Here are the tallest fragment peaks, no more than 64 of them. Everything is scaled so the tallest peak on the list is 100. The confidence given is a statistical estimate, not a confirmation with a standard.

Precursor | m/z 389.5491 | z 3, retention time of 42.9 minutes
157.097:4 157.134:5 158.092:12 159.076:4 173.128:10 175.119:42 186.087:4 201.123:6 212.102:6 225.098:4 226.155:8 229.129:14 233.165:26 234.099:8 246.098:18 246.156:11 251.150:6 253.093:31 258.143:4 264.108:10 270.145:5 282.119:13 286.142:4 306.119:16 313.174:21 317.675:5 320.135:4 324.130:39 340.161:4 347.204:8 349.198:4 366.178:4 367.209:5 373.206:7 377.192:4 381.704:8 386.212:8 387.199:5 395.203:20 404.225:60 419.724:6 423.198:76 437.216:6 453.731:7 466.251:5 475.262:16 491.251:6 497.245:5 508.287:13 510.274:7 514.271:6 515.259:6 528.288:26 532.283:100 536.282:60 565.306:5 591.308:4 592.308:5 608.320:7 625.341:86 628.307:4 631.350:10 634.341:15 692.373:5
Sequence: HDAVLVGAGTAR, probability 90%
Chemical formula: C49H83N17O16 | Calculated mass: 1165.6204 Da | Mass error: +4.4 ppm | Backbone bonds with an ion: 10 of 11 | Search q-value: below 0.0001 | From protein: Riboflavin biosynthesis protein RibD (ribD, Q5LSL3) | Organism: Ruegeria pomeroyi | Neutral mass: 1165.625 Da
Matched peaks: 175.119 y1+ | 246.156 y2+ | 347.204 y3+ | 404.225 y4+ | 475.262 y5+ | 532.283 y6+ | 631.350 y7+ | 253.093 b2+ | 324.130 b3+ | 423.198 b4+ | 212.102 b4++ | 536.282 b5+ | 692.373 b7+ | 158.092 y1-NH3+ | 229.129 y2-NH3+ | 386.212 y4-H2O+ | 387.199 y4-NH3+ | 514.271 y6-H2O+ | 515.259 y6-NH3+ | 306.119 b3-H2O+ | 373.206 b8-H2O++ | 225.098 a2+ | 395.203 a4+ | 508.287 a5+ | 157.097 internal-VG | 159.076 internal-GT | 186.087 internal-GAG | 286.142 internal-DAV

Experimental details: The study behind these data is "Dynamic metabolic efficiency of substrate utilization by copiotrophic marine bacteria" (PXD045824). Species in the dataset: Alteromonas macleodii and Ruegeria pomeroyi DSS-3. The sample: strain: DSS-3; material: cells; medium: acetate. Proteins were subjected to digestion with trypsin. The instrument was Orbitrap Fusion.